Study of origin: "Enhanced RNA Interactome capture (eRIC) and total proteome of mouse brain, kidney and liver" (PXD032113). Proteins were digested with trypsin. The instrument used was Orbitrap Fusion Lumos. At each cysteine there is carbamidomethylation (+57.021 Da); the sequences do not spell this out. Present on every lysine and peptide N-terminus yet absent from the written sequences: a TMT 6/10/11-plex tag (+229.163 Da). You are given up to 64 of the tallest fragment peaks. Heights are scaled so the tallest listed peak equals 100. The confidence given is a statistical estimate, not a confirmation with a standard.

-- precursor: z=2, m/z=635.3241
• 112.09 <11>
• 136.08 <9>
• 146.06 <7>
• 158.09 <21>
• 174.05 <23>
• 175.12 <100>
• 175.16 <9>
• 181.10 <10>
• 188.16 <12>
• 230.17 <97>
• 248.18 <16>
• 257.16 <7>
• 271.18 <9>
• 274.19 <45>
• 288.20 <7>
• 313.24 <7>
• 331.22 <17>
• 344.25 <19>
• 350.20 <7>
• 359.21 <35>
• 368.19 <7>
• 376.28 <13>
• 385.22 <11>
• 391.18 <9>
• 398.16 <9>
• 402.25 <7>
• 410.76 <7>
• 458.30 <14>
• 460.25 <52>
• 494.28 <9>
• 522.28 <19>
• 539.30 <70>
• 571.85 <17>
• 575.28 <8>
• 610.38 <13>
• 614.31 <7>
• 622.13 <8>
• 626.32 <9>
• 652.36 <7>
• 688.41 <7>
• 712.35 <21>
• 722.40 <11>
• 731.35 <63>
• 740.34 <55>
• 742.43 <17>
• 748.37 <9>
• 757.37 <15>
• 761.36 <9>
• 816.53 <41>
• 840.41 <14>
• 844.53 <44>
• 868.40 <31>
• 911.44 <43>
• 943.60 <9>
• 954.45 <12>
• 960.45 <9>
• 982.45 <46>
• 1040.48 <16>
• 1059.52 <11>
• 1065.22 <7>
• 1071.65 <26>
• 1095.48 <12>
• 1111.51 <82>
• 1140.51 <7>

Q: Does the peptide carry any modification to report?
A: Yes, report dioxidation on W3.

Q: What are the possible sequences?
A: EYW(diox)QNLR
Match confidence: probable, 90%

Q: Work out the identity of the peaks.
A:
m/z 112.09: immonium R-NH3
m/z 136.08: immonium Y
m/z 158.09: y1-NH3
m/z 175.12: y1
m/z 230.17: cleaved tag
m/z 271.18: y2-NH3
m/z 288.20: y2
m/z 331.22: a1
m/z 359.21: b1
m/z 385.22: y3-NH3
m/z 402.25: y3
m/z 494.28: a2
m/z 522.28: b2
m/z 626.32: parent-H2O 2+
m/z 712.35: a3
m/z 731.35: y5-NH3
m/z 740.34: b3
m/z 748.37: y5
m/z 840.41: a4
m/z 868.40: b4
m/z 911.44: y6
m/z 954.45: a5
m/z 982.45: b5

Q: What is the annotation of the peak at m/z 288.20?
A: For m/z 288.20, the assignment is y2: the last 2 residues (LR), charge 1+.